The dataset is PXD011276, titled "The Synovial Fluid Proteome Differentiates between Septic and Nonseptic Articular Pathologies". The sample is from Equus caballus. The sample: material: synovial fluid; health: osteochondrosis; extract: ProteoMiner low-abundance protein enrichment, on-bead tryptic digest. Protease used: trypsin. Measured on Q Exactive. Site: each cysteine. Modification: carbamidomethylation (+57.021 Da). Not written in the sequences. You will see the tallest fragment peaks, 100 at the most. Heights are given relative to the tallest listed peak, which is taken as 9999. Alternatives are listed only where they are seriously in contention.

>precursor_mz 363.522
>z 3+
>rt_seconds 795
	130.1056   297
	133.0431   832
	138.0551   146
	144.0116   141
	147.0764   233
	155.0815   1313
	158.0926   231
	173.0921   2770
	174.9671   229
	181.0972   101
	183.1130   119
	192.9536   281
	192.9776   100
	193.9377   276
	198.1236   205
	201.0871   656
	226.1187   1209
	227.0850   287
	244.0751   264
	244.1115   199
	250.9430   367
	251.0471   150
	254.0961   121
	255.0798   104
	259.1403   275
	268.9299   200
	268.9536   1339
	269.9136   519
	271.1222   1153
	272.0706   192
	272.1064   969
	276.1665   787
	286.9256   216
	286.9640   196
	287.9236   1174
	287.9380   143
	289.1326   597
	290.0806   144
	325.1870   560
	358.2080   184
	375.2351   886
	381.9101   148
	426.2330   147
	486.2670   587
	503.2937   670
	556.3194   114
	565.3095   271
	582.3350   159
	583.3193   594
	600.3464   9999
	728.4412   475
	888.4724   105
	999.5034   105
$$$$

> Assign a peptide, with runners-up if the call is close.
{"AECKPQVTR": "99%"}

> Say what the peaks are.
y2 = 276.1665 | y3 = 375.2351 | y4 = 503.2937 | y5 = 600.3464 | y6 = 728.4412 | y7 = 888.4724 | b2 = 201.0871 | y1-NH3 = 158.0926 | y2-NH3 = 259.1403 | y3-NH3 = 358.2080 | y4-NH3 = 486.2670 | y5-H2O = 582.3350 | y5-NH3 = 583.3193 | y8-H2O = 999.5034 | a2 = 173.0921 | internal PQ-CO = 198.1236 | internal PQ = 226.1187 | internal EC-H2O = 272.0706 | internal CK = 289.1326 | internal EC = 290.0806 | internal PQV = 325.1870 | internal PQVT = 426.2330 | C(cam) immonium = 133.0431

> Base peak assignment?
The m/z 600.3464 peak is y5, meaning the last 5 residues (PQVTR), charge 1+.

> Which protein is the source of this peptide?
Vitronectin (VTN, F6V881), residues 56 to 64.

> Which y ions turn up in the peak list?
y2, y3, y4, y5, y6 and y7.

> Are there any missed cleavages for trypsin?
None.